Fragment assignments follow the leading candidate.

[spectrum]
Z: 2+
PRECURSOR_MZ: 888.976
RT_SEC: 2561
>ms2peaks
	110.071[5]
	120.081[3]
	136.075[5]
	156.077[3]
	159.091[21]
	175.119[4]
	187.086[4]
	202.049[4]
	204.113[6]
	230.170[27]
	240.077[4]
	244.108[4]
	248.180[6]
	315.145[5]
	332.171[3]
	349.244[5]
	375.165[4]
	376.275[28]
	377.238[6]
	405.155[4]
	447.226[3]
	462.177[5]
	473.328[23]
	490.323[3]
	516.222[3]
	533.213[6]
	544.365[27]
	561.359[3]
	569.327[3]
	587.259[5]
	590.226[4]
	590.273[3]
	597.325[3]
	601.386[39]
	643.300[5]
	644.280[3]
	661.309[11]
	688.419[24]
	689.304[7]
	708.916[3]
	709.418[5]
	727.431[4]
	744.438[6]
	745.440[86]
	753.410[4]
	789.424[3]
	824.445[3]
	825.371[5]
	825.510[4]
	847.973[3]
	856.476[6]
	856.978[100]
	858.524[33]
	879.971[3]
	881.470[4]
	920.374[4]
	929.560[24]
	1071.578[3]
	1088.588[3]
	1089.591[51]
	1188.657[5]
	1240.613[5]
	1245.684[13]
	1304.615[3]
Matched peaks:
p-CH4SO++ 856.978
y1 376.275
whole tag 230.170
y2 473.328
b1 377.238
imm. Y 136.075
a1 349.244
b10-CH4SO 1240.613
b5 753.410
b7 881.470
b3 597.325
p-H2O++ 879.971
b6 824.445
b10 1304.615
a3 569.327
imm. F 120.081
Likeliest peptide: (+229.16)-FGYGVAGM(+15.99)FEPK(+229.16)
Est. probability: 70%
Neutral mass: 1775.937 Da

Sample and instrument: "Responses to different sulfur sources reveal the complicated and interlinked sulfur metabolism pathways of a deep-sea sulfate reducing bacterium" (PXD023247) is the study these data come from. This sample is of Oceanidesulfovibrio marinus origin. Sample conditions: run type: fraction series; strain: CS1; material: cells. The digest was prepared with trypsin. Run on Q Exactive Plus, fragmented with HCD.